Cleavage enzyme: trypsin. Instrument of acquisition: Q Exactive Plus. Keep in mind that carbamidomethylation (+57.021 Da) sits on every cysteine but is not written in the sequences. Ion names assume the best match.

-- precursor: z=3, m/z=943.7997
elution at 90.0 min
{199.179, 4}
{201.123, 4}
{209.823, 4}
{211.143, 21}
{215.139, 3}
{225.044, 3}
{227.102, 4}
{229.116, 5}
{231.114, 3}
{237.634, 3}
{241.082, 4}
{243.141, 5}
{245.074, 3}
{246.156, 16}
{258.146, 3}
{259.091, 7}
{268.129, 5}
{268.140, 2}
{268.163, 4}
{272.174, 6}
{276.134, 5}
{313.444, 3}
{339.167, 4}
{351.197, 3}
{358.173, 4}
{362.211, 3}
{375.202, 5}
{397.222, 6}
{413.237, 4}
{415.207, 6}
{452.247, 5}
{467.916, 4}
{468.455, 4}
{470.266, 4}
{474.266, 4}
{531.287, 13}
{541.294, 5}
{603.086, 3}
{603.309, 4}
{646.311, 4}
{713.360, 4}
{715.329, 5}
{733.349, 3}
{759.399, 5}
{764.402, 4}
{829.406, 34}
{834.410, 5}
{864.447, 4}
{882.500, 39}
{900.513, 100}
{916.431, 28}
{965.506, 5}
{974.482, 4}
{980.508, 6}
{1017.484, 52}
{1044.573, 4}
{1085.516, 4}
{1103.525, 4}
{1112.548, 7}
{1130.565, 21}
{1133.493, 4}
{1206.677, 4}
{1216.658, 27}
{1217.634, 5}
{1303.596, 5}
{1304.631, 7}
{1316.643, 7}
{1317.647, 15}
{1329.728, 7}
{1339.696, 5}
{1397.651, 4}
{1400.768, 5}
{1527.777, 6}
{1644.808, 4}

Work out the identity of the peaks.
y4 2+: 237.634
y2: 246.156
b2: 276.134
b3-NH3: 358.173
b3: 375.202
PLW internal: 397.222
y7 2+: 415.207
y4: 474.266
b5: 603.309
b6-NH3: 715.329
y7: 829.406
y8: 916.431
b8: 974.482
y9: 1017.484
b9-H2O: 1085.516
b9: 1103.525
y10-H2O: 1112.548
y10: 1130.565
b11: 1303.596
y11: 1316.643

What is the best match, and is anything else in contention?
QFVIDELEEEAPLWLTSPEEVEAR, probability 99%

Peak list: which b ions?
b2, b3, b5, b8, b9 and b11.